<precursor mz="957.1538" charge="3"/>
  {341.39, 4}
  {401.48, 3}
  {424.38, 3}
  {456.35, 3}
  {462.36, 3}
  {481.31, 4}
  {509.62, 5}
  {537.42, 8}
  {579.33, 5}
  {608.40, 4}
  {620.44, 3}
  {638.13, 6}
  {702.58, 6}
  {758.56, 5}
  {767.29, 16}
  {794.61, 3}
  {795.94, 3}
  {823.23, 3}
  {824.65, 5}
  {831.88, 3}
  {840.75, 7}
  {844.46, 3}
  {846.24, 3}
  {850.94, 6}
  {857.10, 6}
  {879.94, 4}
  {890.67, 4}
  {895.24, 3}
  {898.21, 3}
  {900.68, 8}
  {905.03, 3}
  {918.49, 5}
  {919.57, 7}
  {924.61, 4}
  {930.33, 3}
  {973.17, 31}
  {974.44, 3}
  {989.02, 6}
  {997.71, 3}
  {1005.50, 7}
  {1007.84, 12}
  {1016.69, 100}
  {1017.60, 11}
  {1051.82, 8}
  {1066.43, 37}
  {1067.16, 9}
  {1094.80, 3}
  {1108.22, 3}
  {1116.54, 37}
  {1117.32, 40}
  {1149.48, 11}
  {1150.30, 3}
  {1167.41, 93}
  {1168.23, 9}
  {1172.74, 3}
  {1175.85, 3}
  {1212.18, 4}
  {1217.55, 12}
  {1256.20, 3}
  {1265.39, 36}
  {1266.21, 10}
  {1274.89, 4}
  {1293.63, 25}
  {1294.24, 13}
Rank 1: LGIGPVTTVSPAEDEELRSPIESTSER
Estimated confidence: 99%
Modifications: none
Error: +1.5 ppm
Share of listed intensity explained: 61%
Precursor neutral mass: 2868.440 Da
Peak assignments:
579.33,y5
918.49,y8
1005.50,y9
767.29,y13 2+
824.65,y14 2+
973.17,y17 2+
1016.69,y18 2+
1066.43,y19 2+
1116.54,y20 2+
1167.41,y21 2+
1265.39,y23 2+
1293.63,y24 2+
900.68,y25 3+
341.39,b4
537.42,b6
620.44,b7-H2O
1007.84,y18-H2O 2+ or y18-NH3 2+

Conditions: Sample species: Sus scrofa domesticus. SDS protein extraction, SDS-PAGE (4-20%) cut into 20 bands, in-gel digestion, C18 zip-tip cleanup; nanoLC (PepMap C18 50 cm, 90 min gradient) on LTQ Orbitrap Velos, positive DDA top-20 CID. Experimental condition: strain: Pietrain; material: epididymal spermatozoa; health: mature fertile; fraction: gel band 14; extract: SDS extraction, SDS-PAGE in-gel tryptic digest. Peptides were generated by digestion with trypsin. How were the spectra acquired? On LTQ Orbitrap Velos, using CID. MS2 resolution: low (0.5 m/z tolerance).